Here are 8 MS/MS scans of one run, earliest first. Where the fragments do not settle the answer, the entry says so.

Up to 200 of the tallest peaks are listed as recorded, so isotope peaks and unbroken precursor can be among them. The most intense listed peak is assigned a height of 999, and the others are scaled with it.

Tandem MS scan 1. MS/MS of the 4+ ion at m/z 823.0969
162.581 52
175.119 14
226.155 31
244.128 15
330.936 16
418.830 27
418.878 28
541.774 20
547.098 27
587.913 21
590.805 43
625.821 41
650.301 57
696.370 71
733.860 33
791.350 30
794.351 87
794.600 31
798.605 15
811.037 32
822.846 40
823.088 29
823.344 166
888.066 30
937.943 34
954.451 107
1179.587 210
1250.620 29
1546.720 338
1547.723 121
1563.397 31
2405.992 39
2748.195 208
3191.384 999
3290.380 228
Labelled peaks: 175.119: y1, 696.370: y6, 954.451: y8, 541.774: y9²⁺, 1179.587: y10, 1250.620: y11, 625.821: y11²⁺, 733.860: y13²⁺, 2748.195: y26-H3PO4, 798.605: parent-H3PO4⁴⁺
Best candidate: AEDKS[+79.9663]DDASGPEHTTSDSEAPKEESSFSLR - long shot or AEDKSDDASGPEHTTS[+79.9663]DSEAPKEESSFSLR - long shot or AEDKSDDAS[+79.9663]GPEHTTSDSEAPKEESSFSLR - long shot or AEDKSDDASGPEHT[+79.9663]TSDSEAPKEESSFSLR - long shot

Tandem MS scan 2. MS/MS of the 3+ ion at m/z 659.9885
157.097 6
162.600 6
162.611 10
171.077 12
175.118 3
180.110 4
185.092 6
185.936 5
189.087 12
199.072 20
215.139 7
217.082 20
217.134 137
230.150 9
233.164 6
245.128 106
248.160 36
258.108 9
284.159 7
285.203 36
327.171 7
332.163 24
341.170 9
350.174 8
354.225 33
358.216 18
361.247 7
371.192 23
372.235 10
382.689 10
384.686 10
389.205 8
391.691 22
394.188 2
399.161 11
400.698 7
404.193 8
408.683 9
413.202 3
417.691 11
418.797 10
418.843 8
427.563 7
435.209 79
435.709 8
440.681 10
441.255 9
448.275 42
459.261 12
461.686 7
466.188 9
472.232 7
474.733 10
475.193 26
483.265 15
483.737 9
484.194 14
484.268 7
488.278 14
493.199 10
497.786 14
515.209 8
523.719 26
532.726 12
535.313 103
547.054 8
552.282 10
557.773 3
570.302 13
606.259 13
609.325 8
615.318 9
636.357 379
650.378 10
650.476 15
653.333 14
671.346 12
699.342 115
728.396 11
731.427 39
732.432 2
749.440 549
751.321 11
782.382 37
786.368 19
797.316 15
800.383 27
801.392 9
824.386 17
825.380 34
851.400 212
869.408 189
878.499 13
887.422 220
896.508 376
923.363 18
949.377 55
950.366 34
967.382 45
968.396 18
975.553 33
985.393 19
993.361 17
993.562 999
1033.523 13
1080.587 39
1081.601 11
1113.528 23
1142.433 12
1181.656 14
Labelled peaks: 248.160: y2, 361.247: y3, 448.275: y4, 535.313: y5, 636.357: y6, 749.440: y7, 896.508: y8, 993.562: y9, 1080.587: y10, 1181.656: y11, 285.203: b2, 797.316: b6, 399.161: b6²⁺, 985.393: b8, 493.199: b8²⁺, 230.150: y2-H2O, 731.427: y7-H2O, 878.499: y8-H2O, 975.553: y9-H2O, 488.278: y9-H2O²⁺, 354.225: b3-H3PO4, 483.265: b4-H3PO4, 699.342: b6-H3PO4, 350.174: b6-H3PO4²⁺, 800.383: b7-H3PO4, 400.698: b7-H3PO4²⁺, 440.681: b7-H2O²⁺, 887.422: b8-H3PO4, 967.382: b8-H2O, 484.194: b8-H2O²⁺, 532.726: b9-H2O²⁺, 606.259: b10-H2O²⁺, 157.097: int SP-CO, 171.077: int TS-H2O, 185.092: int SP, 189.087: int TS, 199.072: int TD-H2O, 215.139: int LT, 217.082: int TD, 217.134: int PF-CO, 245.128: int PF, 332.163: int SPF, 389.205: int LTSS, 459.261: int PFLT, 484.268: b4-H3PO4+i, 732.432: y7-H2O+i, 801.392: b7-H3PO4+i
Best candidate: RKS[+79.9663]ETDTSPFLTSSLTK - toss-up or RKSET[+79.9663]DTSPFLTSSLTK - long shot

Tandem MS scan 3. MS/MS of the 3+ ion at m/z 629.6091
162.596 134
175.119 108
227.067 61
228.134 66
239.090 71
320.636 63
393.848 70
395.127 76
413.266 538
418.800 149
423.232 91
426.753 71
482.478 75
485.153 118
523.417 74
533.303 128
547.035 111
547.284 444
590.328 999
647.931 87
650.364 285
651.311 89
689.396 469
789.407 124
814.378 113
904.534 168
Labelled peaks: 175.119: y1, 533.303: y5, 590.328: y6, 689.396: y7, 228.134: b2
Best candidate: LNDNDSDAS[+79.9663]SVVGGTVTR - toss-up or LNDNDSDASS[+79.9663]VVGGTVTR - long shot or LNDNDS[+79.9663]DASSVVGGTVTR - long shot

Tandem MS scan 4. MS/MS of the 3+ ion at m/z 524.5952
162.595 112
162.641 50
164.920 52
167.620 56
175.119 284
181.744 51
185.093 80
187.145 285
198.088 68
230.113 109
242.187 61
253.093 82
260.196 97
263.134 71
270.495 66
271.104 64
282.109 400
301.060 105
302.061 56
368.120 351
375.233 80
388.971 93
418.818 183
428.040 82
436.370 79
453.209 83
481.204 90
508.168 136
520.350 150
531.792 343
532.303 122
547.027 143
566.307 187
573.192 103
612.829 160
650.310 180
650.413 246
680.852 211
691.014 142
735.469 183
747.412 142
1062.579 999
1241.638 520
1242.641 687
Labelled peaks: 260.196: y2, 187.145: y3²⁺, 520.350: y4, 735.469: y6, 1062.579: y9, 531.792: y9²⁺, 242.187: y2-H2O, 566.307: y10-H3PO4²⁺, 680.852: y12-H3PO4²⁺
Best candidate: ITQS[+79.9663]PDDSKFLLK - very likely
Residues the ladder does not order: I1-S4, P5-D7, S8-K9, L12-K13

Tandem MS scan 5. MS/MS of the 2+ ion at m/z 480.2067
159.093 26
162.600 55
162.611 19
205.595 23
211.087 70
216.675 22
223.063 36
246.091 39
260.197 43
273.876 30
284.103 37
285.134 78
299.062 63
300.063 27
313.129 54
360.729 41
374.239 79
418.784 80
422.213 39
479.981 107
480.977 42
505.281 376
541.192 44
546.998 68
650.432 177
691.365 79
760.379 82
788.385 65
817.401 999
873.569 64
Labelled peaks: 260.197: y2, 374.239: y3, 505.281: y4, 691.365: y5, 760.379: y6-H3PO4, 159.093: imm W
Best candidate: TS[+79.9663]WMNLK - likely or T[+79.9663]SWMNLK - long shot

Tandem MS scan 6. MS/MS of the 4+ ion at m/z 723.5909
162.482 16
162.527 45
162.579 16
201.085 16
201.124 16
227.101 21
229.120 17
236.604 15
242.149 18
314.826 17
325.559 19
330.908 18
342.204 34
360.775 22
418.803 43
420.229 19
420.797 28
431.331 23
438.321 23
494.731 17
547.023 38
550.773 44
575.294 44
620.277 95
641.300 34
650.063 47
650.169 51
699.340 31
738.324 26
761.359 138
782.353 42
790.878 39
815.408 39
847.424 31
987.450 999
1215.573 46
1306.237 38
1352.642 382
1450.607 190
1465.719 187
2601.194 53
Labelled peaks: 575.294: y4, 761.359: y6, 987.450: y8, 550.773: y9²⁺, 1215.573: y10, 1450.607: b12, 782.353: b13²⁺, 641.300: b11-H3PO4²⁺, 1352.642: b12-H3PO4, 1465.719: b13-H3PO4, 847.424: b15-H3PO4²⁺, 201.124: int LD-CO, 227.101: int PE, 229.120: int LD, 342.204: int ILD
Best candidate: IPM[+15.9949]NKS[+79.9663]HNDFVAILDLPEGEHQYK - very likely
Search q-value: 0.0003
Residues the ladder does not order: I1-A12, P17-E18, G19-E20, H21-K24

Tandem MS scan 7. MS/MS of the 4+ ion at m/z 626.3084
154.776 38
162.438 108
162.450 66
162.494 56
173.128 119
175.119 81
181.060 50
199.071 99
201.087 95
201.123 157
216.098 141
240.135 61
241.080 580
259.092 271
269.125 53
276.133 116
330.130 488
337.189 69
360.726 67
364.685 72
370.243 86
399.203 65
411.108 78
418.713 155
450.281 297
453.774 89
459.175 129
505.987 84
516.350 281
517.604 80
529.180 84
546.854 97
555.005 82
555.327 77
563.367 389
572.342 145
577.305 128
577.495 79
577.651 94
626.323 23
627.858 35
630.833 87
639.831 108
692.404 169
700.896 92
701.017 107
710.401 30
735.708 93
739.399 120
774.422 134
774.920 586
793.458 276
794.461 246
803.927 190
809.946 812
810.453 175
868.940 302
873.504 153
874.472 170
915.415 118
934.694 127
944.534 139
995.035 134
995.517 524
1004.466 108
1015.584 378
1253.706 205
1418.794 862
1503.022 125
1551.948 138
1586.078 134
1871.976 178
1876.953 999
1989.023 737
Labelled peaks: 175.119: y1, 450.281: y3, 563.367: y4, 692.404: y5, 793.458: y6, 453.774: y7²⁺, 639.831: y10²⁺, 739.399: y12²⁺, 803.927: y13²⁺, 201.123: b2, 630.833: y10-H2O²⁺, 1989.023: y17-H3PO4, 173.128: a2, 330.130: int EEA, 794.461: y6+i
Best candidate: LSSQAS[+79.9663]LEEAKQDELTEIFKR - likely or LSS[+79.9663]QASLEEAKQDELTEIFKR - long shot

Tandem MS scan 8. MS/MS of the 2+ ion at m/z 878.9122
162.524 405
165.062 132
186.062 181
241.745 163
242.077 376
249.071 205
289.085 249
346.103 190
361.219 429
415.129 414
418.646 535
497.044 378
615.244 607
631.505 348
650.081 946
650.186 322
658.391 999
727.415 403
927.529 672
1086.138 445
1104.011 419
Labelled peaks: 361.219: y3, 658.391: y6, 289.085: b2, 346.103: b3, 727.415: y7-H3PO4, 927.529: y9-H3PO4, 415.129: b4-H2O, 615.244: b6-H2O
Best candidate: [+42.0106]-MDGSVTVLSS[+79.9663]PTVSVR - likely or [+42.0106]-MDGSVTVLS[+79.9663]SPTVSVR - long shot

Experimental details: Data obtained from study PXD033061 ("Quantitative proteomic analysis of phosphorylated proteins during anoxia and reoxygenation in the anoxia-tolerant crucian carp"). The origin of the sample is Carassius carassius. Digestion was done with trypsin. The experiment used Q Exactive as its mass spectrometer.